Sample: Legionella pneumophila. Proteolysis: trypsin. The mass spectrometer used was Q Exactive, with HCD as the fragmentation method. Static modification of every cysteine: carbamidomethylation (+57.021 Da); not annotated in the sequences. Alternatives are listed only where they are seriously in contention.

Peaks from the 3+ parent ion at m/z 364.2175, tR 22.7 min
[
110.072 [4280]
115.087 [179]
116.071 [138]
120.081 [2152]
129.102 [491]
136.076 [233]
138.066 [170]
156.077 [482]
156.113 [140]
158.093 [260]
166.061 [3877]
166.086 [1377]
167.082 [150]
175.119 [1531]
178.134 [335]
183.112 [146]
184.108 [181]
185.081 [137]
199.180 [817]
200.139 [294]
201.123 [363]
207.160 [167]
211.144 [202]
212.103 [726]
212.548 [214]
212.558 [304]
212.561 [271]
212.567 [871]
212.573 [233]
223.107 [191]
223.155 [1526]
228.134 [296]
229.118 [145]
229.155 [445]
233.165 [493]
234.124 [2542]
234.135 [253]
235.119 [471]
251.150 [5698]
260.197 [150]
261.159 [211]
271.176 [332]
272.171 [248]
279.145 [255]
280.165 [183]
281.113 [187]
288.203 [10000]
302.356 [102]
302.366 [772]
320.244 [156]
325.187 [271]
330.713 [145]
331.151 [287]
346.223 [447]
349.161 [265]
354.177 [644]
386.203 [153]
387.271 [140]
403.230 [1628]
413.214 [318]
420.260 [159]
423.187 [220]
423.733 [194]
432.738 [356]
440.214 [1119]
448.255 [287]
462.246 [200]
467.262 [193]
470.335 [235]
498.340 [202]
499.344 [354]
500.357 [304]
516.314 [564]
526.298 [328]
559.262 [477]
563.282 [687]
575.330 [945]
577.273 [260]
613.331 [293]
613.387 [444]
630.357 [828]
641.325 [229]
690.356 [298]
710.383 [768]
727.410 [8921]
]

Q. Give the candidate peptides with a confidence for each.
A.
- IIHPNIDIR | 0.99

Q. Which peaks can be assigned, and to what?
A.
imm(H)	110.072
y1-NH3	158.093
y1	175.119
int PN-CO	184.108
a2	199.180
int NI-CO	200.139
int ID-CO	201.123
int PN	212.103
int IH-CO	223.155
int NI	228.134
int ID	229.118
int HP	235.119
int IH	251.150
y2-NH3	271.176
y2	288.203
int PNI	325.187
b3-H2O	346.223
int HPN	349.161
y3-NH3	386.203
y3	403.230
y7-H2O++	423.733
y7++	432.738
int PNID	440.214
int IHPN	462.246
y4	516.314
b5	575.330
y5-NH3	613.331
y5	630.357
y6-NH3	710.383
y6	727.410

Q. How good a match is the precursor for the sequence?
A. The theoretical value, m/z 364.2171, yields a relative error of +1.1 ppm.

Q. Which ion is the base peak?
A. The annotation at m/z 288.203 is y2, which stands for the last 2 residues (IR), charge 1+.

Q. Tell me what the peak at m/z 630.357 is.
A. At m/z 630.357: y5, corresponding to the last 5 residues (NIDIR), charge 1+.

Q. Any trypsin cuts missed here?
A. It has none.